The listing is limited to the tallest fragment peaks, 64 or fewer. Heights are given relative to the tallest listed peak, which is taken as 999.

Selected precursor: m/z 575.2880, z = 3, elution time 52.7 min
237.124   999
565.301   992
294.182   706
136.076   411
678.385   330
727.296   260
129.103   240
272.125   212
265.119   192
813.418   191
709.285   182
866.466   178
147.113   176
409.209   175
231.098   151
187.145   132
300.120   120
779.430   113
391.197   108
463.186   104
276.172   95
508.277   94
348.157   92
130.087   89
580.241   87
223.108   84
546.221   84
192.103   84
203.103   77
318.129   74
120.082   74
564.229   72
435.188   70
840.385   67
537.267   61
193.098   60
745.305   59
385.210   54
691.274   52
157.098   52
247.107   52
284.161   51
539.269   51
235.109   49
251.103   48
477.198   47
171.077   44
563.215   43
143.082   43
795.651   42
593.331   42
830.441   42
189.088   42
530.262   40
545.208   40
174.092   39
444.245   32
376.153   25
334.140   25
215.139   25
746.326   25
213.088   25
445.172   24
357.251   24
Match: TYTESYISTIGVDFK (very high, 99%)
Mods: none
Mass error: +4.0 ppm
Intensity explained: 81%
Neutral mass: 1722.842 Da
Assigned peaks: 237.124: a2, 565.301: y5, 294.182: y2, 136.076: imm Y, 678.385: y6, 727.296: b6-H2O, 129.103: y1-H2O, 272.125: GVD internal, 265.119: b2, 866.466: y8, 147.113: y1, 409.209: y3, 231.098: TE internal, 187.145: TI-CO internal, 300.120: TES-H2O internal, 779.430: y7, 391.197: y3-H2O, 276.172: y2-H2O, 508.277: y4, 348.157: b3-H2O, 130.087: y1-NH3, 223.108: SY-CO internal, 203.103: TE-CO internal, 318.129: TES internal, 120.082: imm F, 564.229: b5-H2O, 840.385: b7-H2O, 745.305: b6, 385.210: IGVD internal, 157.098: GV internal, 247.107: b2-H2O, 251.103: SY internal, 477.198: b4-H2O, 171.077: ST-H2O internal, 189.088: ST internal, 215.139: TI internal, 213.088: TE-H2O internal

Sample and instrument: Organism(s): Homo sapiens. Fragment ions were generated by HCD.